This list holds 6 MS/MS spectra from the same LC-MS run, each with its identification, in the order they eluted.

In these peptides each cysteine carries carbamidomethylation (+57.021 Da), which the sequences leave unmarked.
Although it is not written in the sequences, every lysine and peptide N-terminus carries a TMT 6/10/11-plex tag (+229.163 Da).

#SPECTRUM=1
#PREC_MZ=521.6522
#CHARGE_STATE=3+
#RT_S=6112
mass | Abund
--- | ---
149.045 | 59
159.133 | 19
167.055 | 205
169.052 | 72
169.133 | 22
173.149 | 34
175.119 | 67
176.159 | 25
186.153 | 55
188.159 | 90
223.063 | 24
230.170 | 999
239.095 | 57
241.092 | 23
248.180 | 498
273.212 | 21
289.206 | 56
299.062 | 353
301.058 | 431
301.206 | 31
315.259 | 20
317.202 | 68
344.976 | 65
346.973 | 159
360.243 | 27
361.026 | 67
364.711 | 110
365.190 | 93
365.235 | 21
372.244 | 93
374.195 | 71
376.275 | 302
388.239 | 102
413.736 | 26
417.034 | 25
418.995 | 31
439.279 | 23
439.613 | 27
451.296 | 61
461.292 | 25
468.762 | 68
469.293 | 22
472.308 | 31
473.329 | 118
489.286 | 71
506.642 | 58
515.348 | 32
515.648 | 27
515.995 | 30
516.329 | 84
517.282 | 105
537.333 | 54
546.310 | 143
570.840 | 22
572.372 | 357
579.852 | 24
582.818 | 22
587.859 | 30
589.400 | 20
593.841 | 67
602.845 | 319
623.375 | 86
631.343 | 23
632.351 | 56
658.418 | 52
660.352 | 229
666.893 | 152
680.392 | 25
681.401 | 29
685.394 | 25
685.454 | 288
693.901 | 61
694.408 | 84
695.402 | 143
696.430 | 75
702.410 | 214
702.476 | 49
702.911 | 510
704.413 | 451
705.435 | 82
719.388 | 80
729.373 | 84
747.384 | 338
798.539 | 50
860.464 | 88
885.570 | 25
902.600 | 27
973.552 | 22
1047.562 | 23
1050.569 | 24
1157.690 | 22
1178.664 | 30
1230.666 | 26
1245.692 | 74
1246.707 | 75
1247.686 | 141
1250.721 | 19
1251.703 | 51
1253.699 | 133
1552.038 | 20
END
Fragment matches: [(376.275, "y1 +K"), (589.400, "y3 +GR"), (702.476, "y4 +L"), (902.600, "y6 +SI"), (537.333, "y8(2+) +GN"), (587.859, "y9(2+) +T"), (623.375, "y10(2+) +A"), (317.202, "b1 +S"), (388.239, "b2 +A"), (489.286, "b3 +T"), (546.310, "b4 +G"), (660.352, "b5 +N"), (747.384, "b6 +S"), (860.464, "b7 +I"), (973.552, "b8 +L"), (593.841, "b10(2+) +GR"), (515.348, "y2-17"), (572.372, "y3-17"), (685.454, "y4-17"), (798.539, "y5-17"), (885.570, "y6-17"), (1157.690, "y9-17"), (729.373, "b6-18"), (289.206, "a1"), (360.243, "a2"), (461.292, "a3"), (719.388, "a6"), (515.648, "precursor-17(3+)"), (230.170, "whole tag")]
Ranking:
1) SATGNSILGRK with an M+1 precursor [very high]

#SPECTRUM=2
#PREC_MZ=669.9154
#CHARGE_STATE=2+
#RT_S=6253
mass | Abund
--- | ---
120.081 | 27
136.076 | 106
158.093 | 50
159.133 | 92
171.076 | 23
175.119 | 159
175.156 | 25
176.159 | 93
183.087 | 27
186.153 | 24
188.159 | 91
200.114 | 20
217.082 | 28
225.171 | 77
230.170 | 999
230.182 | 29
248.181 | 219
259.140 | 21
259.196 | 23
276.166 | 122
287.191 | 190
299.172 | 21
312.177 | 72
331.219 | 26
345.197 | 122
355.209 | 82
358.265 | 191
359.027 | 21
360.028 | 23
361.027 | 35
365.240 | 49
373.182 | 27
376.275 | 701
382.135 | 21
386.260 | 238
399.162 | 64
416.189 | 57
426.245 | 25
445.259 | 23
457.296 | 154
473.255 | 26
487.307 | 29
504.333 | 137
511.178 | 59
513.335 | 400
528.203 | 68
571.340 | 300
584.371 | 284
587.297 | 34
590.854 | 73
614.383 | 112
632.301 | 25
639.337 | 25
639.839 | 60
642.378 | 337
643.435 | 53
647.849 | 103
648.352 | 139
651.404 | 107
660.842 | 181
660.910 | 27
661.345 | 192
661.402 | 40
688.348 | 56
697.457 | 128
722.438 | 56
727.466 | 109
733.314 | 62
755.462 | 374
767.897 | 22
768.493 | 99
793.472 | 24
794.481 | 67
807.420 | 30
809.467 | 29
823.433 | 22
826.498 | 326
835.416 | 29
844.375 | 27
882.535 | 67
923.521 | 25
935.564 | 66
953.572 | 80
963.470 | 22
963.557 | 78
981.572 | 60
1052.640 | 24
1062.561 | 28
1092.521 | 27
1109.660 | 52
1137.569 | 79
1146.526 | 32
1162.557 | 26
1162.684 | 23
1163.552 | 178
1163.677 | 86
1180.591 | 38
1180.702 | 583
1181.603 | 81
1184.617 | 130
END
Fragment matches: [(376.275, "y1 +K"), (513.335, "y2 +H"), (584.371, "y3 +A"), (697.457, "y4 +L"), (768.493, "y5 +A"), (882.535, "y6 +N"), (953.572, "y7 +A"), (1052.640, "y8 +V"), (287.191, "b1 +G"), (386.260, "b2 +V"), (457.296, "b3 +A"), (571.340, "b4 +N"), (642.378, "b5 +A"), (755.462, "b6 +L"), (826.498, "b7 +A"), (963.557, "b8 +H"), (809.467, "b7-17"), (259.196, "a1"), (358.265, "a2"), (614.383, "a5"), (727.466, "a6"), (935.564, "a8"), (660.910, "precursor-18(2+)"), (661.402, "precursor-17(2+)"), (299.172, "NAL internal"), (230.170, "whole tag")]
Ranking:
1) GVANALAHK [very high]

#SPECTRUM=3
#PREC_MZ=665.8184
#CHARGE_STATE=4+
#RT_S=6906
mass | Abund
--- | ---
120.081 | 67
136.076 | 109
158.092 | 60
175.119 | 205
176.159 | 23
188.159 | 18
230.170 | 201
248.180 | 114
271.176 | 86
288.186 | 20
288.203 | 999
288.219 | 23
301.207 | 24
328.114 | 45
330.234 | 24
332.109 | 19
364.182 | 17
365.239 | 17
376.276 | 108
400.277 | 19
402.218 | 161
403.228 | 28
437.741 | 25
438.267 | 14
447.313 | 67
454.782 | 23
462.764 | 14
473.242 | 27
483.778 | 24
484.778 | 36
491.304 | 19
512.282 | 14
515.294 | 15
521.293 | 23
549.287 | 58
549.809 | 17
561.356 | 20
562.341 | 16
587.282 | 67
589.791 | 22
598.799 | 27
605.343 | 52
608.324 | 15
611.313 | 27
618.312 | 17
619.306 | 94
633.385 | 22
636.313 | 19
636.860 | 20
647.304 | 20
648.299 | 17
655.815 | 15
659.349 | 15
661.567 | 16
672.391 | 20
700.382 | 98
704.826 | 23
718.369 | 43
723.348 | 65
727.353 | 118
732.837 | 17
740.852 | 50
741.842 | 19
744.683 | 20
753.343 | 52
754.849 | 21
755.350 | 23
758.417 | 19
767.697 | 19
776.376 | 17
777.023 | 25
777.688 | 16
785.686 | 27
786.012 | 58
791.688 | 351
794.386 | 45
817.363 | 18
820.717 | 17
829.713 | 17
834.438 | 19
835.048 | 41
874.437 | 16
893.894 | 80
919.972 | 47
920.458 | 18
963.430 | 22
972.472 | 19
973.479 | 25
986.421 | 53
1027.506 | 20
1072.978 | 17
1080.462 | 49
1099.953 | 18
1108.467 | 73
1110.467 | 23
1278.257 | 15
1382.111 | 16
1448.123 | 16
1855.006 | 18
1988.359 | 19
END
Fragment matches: [(175.119, "y1 +R"), (288.203, "y2 +L"), (403.228, "y3 +D"), (619.306, "y5 +SE"), (718.369, "y6 +V"), (437.741, "y7(2+) +R"), (741.842, "y12(2+)"), (402.218, "b2 +GD"), (549.287, "b3 +F"), (636.313, "b4 +S"), (723.348, "b5 +S"), (794.386, "b6 +A"), (589.791, "b9(2+) +NNR"), (647.304, "b10(2+) +D"), (754.849, "b12(2+) +NT"), (893.894, "b14(2+) +YN[Deamidated]"), (648.299, "b15(3+) +R"), (753.343, "b18(3+) +VSE"), (791.688, "b19(3+) +D"), (158.092, "y1-17"), (271.176, "y2-17"), (972.472, "y8-17"), (732.837, "y12-18(2+)"), (618.312, "b4-18"), (776.376, "b6-18"), (963.430, "b15-17(2+)"), (521.293, "a3"), (608.324, "a4"), (332.109, "SED internal"), (120.081, "F immonium"), (136.076, "Y immonium"), (230.170, "whole tag"), (755.350, "b12(2+)+i")]
Ranking:
1) GDFSSANNRDNTYN[Deamidated]RVSEDLR [very high]

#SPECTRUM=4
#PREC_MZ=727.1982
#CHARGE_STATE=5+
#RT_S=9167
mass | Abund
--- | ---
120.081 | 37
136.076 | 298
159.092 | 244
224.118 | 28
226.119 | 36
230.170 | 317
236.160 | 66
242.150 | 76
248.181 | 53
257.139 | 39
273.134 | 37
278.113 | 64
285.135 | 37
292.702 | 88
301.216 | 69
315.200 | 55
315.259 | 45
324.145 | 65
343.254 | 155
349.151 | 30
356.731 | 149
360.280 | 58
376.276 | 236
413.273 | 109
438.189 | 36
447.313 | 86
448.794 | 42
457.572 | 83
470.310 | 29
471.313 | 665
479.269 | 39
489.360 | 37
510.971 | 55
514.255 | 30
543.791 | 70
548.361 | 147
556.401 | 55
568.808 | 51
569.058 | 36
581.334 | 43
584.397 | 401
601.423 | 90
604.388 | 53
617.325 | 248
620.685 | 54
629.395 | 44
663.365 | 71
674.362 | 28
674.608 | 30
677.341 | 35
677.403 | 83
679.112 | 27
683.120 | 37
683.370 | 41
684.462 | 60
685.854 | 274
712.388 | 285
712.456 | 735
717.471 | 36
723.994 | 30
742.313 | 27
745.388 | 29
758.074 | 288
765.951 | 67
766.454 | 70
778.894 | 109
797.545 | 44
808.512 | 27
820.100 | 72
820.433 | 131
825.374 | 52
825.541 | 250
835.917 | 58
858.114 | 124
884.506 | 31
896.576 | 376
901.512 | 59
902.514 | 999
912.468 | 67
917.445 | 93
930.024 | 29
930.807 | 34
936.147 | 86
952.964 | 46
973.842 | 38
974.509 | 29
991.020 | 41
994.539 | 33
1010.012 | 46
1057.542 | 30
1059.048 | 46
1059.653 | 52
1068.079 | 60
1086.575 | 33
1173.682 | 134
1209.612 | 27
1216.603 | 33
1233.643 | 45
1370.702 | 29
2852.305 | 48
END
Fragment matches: [(376.276, "y1 +K"), (447.313, "y2 +A"), (548.361, "y3 +T"), (677.403, "y4 +E"), (902.514, "y6 +PQ"), (765.951, "y9(2+) +RKD"), (510.971, "y9(3+)"), (930.024, "y12(2+) +VND"), (994.539, "y13(2+) +E"), (663.365, "y13(3+)"), (1068.079, "y14(2+) +F"), (712.388, "y14(3+)"), (758.074, "y15(3+) +H"), (820.100, "y16(3+) +W"), (858.114, "y17(3+) +N"), (912.468, "y18(3+) +Y"), (936.147, "y19(3+) +A"), (973.842, "y20(3+) +L"), (343.254, "b1 +L"), (471.313, "b2 +Q"), (584.397, "b3 +L"), (712.456, "b4 +Q"), (825.541, "b5 +L"), (896.576, "b6 +A"), (1173.682, "b8 +YN"), (884.506, "y6-18"), (808.512, "b5-17"), (315.259, "a1"), (556.401, "a3"), (684.462, "a4"), (797.545, "a5"), (226.119, "PQ internal"), (242.150, "QL internal"), (257.139, "HF-28 internal"), (278.113, "YN internal"), (285.135, "HF internal"), (324.145, "WH internal"), (349.151, "AYN internal"), (438.189, "NWH internal"), (629.395, "DRK internal"), (120.081, "F immonium"), (136.076, "Y immonium"), (159.092, "W immonium"), (230.170, "whole tag"), (766.454, "y9(2+)+i"), (820.433, "y16(3+)+i")]
Ranking:
1) LQLQLAYNWHFEVNDRKDPQETAK with an M+1 precursor [very high]

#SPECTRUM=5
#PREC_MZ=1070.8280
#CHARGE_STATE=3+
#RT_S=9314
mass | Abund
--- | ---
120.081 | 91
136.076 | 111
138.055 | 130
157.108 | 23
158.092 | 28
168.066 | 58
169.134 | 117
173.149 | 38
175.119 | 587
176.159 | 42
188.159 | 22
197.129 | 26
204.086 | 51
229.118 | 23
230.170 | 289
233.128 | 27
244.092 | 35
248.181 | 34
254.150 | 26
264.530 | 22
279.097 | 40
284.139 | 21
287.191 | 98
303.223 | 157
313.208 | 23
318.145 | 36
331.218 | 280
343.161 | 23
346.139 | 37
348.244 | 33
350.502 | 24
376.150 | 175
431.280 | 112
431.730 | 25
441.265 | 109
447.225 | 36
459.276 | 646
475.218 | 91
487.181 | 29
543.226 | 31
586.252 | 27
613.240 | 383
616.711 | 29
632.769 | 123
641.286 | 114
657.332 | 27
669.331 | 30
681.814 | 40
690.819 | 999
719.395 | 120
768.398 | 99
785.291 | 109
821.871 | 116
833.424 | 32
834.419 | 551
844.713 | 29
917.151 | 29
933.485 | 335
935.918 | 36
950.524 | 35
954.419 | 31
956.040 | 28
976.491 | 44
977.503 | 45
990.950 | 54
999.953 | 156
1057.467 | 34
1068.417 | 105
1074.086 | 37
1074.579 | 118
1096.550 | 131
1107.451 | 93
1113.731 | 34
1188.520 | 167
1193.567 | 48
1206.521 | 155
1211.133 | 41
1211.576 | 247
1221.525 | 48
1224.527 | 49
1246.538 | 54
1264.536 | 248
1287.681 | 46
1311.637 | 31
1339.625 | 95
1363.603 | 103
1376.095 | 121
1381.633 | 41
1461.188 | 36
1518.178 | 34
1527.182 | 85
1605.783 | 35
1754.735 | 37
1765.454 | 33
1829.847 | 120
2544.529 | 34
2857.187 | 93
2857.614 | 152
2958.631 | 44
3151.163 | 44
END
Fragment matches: [(175.119, "y1 +R"), (613.240, "y4 +CYD"), (785.291, "y6 +GD"), (543.226, "y9(2+) +GSR"), (641.286, "y11(2+) +PV"), (690.819, "y12(2+) +V"), (821.871, "y14(2+) +FD"), (935.918, "y16(2+) +VE"), (999.953, "y17(2+) +Q"), (1057.467, "y18(2+) +D"), (1188.520, "y20(2+) +VY"), (1376.095, "y23(2+) +PYD"), (331.218, "b1 +T"), (459.276, "b2 +Q"), (719.395, "b4 +PY"), (834.419, "b5 +D"), (933.485, "b6 +V"), (1096.550, "b7 +Y"), (1211.576, "b8 +D"), (1339.625, "b9 +Q"), (1829.847, "b13"), (1518.178, "b24(2+)"), (157.108, "y1-18"), (158.092, "y1-17"), (1068.417, "y9-17"), (1264.536, "y11-17"), (632.769, "y11-17(2+)"), (1363.603, "y12-17"), (681.814, "y12-18(2+)"), (1754.735, "y15-17"), (990.950, "y17-18(2+)"), (441.265, "b2-18"), (1193.567, "b8-18"), (303.223, "a1"), (431.280, "a2"), (1311.637, "a9"), (169.134, "VP-28 internal"), (197.129, "VP internal"), (229.118, "VE internal"), (244.092, "DQ internal"), (254.150, "PVG internal"), (279.097, "YD internal"), (343.161, "DQV internal"), (376.150, "PYD internal"), (475.218, "PYDV internal"), (120.081, "F immonium"), (136.076, "Y immonium"), (230.170, "whole tag")]
Ranking:
1) TQPYDVYDQVEFDVPVGSRGDCYDR with an M+1 precursor [very high]

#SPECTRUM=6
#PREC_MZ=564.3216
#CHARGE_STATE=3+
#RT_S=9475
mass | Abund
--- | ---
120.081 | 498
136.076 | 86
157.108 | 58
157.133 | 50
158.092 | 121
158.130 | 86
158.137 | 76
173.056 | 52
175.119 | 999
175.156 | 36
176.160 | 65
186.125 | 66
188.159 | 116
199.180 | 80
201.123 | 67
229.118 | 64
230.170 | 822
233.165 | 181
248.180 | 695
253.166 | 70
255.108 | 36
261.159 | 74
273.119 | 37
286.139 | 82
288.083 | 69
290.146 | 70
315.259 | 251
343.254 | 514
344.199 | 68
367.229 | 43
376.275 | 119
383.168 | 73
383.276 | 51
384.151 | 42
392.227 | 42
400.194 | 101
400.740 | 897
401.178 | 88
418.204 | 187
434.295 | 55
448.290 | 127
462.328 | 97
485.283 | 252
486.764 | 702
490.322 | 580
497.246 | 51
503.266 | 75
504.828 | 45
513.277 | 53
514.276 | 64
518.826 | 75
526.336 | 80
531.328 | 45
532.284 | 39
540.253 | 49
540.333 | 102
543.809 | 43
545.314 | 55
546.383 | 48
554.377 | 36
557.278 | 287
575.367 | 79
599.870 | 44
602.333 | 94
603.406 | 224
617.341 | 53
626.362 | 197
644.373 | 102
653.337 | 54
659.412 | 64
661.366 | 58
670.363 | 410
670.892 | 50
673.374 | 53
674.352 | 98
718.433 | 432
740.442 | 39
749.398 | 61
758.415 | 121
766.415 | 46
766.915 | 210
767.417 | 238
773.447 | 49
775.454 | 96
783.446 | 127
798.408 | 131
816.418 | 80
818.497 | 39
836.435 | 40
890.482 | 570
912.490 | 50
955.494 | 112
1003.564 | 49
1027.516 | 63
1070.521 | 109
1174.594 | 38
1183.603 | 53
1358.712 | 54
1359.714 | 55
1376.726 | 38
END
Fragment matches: [(175.119, "y1 +R"), (290.146, "y2 +D"), (418.204, "y3 +Q"), (344.199, "y5(2+) +LR"), (400.740, "y6(2+) +I"), (486.764, "y8(2+) +GD"), (674.352, "y11(2+) +FLD"), (343.254, "b1 +L"), (490.322, "b2 +F"), (603.406, "b3 +L"), (718.433, "b4 +D"), (775.454, "b5 +G"), (890.482, "b6 +D"), (1003.564, "b7 +I"), (758.415, "b11(2+)"), (157.108, "y1-18"), (158.092, "y1-17"), (273.119, "y2-17"), (400.194, "y3-18"), (401.178, "y3-17"), (557.278, "y4-17"), (670.363, "y5-17"), (783.446, "y6-17"), (392.227, "y6-17(2+)"), (955.494, "y8-17"), (1070.521, "y9-17"), (1183.603, "y10-17"), (315.259, "a1"), (462.328, "a2"), (173.056, "DG internal"), (201.123, "LD-28 internal"), (229.118, "LD internal"), (233.165, "FL-28 internal"), (261.159, "FL internal"), (286.139, "LDG internal"), (288.083, "DGD internal"), (383.276, "ILR internal"), (513.277, "LRQD internal"), (120.081, "F immonium"), (230.170, "whole tag"), (514.276, "LRQD internal+i")]
Ranking:
1) LFLDGDILRQDR with an M+1 precursor [very high]

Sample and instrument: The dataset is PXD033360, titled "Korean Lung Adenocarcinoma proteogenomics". organism=Homo sapiens. Sample conditions: material: lung tissue; clinical group: never-smoker lung adenocarcinoma without EGFR or ALK alteration; extract: tryptic peptides, high-pH reversed-phase fraction, global proteome; fraction: 15. Proteolytic enzyme: trypsin. Fragment spectra were generated by HCD and measured on Q Exactive.